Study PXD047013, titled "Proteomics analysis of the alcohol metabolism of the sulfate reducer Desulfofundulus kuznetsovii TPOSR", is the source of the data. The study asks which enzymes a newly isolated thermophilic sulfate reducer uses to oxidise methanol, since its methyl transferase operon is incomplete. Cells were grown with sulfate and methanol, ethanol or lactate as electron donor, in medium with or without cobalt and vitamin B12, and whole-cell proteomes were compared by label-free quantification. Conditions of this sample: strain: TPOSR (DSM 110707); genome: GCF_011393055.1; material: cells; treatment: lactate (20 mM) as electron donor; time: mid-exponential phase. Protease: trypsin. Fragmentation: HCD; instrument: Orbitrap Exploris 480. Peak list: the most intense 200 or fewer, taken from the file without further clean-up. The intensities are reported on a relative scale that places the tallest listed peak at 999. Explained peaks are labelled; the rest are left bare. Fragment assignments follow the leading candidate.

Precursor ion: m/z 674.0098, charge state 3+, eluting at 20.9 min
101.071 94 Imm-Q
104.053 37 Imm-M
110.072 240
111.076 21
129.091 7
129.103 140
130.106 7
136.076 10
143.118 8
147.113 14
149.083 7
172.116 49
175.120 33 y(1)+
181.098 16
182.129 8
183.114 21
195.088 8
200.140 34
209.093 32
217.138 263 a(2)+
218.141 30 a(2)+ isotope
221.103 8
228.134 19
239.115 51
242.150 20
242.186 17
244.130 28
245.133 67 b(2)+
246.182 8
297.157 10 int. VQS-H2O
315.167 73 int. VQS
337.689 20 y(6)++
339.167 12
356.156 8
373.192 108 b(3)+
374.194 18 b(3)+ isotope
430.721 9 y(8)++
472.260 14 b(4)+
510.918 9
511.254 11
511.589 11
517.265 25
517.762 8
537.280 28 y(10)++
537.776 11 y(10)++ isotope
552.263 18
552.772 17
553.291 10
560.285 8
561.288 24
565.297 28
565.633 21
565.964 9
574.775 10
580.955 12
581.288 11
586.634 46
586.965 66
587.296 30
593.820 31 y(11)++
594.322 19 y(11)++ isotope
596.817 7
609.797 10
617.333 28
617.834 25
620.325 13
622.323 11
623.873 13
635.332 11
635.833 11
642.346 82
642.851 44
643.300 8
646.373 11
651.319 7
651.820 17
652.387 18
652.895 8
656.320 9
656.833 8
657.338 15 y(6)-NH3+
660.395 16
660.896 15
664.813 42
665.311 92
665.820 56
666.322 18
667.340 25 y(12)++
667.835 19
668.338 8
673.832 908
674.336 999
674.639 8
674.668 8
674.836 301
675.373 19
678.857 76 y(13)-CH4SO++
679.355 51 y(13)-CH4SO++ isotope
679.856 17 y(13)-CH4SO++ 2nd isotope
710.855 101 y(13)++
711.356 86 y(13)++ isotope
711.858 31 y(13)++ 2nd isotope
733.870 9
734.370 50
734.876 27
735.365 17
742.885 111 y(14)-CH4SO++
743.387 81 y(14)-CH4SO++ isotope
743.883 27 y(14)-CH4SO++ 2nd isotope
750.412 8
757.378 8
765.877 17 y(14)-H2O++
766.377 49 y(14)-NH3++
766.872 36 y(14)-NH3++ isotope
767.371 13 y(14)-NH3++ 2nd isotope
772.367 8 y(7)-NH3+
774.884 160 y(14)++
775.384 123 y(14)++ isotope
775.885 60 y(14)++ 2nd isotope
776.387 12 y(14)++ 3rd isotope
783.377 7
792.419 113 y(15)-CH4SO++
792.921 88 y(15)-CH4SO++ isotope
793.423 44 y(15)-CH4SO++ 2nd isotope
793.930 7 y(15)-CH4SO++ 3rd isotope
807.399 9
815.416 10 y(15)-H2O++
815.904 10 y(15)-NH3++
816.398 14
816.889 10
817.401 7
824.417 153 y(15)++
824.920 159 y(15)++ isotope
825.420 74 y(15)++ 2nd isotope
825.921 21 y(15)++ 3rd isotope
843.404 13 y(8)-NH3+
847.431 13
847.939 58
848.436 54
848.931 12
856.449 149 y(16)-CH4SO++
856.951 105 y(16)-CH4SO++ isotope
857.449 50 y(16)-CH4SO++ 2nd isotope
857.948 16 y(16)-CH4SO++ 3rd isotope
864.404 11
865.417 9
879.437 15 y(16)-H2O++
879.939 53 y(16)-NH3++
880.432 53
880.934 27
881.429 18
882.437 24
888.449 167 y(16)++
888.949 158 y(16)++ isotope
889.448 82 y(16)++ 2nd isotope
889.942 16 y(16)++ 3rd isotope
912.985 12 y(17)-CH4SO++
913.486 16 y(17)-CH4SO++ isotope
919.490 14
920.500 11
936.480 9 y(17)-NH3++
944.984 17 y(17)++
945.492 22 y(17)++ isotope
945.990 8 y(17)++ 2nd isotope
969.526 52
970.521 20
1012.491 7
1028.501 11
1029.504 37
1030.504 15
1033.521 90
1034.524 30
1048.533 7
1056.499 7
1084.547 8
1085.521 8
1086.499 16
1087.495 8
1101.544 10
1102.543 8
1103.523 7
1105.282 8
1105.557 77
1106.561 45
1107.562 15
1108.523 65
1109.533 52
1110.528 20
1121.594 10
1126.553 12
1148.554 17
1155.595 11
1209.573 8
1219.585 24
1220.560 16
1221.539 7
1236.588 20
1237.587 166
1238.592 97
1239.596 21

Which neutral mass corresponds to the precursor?
Taking the proton mass 1.00728 off the m/z and then multiplying by 3 gives 2019.008 Da.

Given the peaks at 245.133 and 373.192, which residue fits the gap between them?
Here the gap is 128.059, a match for glutamine (Q) with its residue mass of 128.059.

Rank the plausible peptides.
1. MIQVQSM[Oxidation]LNVADNTGARR (99%)